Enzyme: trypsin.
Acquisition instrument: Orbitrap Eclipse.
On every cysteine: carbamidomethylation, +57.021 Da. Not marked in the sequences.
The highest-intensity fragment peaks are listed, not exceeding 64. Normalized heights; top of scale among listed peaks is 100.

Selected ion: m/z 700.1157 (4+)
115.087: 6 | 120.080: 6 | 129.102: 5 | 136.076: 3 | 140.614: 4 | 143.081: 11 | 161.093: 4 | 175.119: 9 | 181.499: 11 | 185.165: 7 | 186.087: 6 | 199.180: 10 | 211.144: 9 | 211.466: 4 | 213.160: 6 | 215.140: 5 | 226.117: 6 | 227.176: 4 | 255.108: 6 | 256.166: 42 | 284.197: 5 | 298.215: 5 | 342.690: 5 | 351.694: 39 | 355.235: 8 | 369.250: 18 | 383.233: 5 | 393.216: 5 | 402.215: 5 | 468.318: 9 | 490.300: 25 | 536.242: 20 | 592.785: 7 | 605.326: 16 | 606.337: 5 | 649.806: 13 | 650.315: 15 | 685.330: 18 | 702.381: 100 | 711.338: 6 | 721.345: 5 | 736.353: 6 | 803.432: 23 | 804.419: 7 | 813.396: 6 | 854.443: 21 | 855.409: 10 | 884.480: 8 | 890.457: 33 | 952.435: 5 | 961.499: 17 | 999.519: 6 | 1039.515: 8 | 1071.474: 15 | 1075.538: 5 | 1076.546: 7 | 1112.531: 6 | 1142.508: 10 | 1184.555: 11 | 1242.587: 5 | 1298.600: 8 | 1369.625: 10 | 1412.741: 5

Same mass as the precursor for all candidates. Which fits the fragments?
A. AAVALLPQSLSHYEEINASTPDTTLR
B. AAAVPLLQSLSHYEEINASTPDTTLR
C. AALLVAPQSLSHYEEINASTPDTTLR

Answer: C
A count of matched b and y ions gives 12 for A, 12 for B and 15 for C.

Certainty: 0.99
Fragment matches: 115.087 a2, 136.076 imm(Y), 143.081 b2, 175.119 y1, 185.165 int(LV-CO), 186.087 int(NA), 199.180 int(LL-CO), 213.160 int(LV), 215.140 int(TL), 226.117 int(PQ), 227.176 int(LL), 256.166 b3, 284.197 int(LVA), 298.215 int(ALL), 342.690 y6-H2O^2, 351.694 y6^2, 369.250 b4, 393.216 y7-H2O^2, 402.215 y7^2, 468.318 b5, 490.300 y4, 605.326 y5, 702.381 y6, 721.345 y19^3, 803.432 y7, 890.457 y8, 961.499 y9, 1075.538 y10, 1076.546 y10 iso1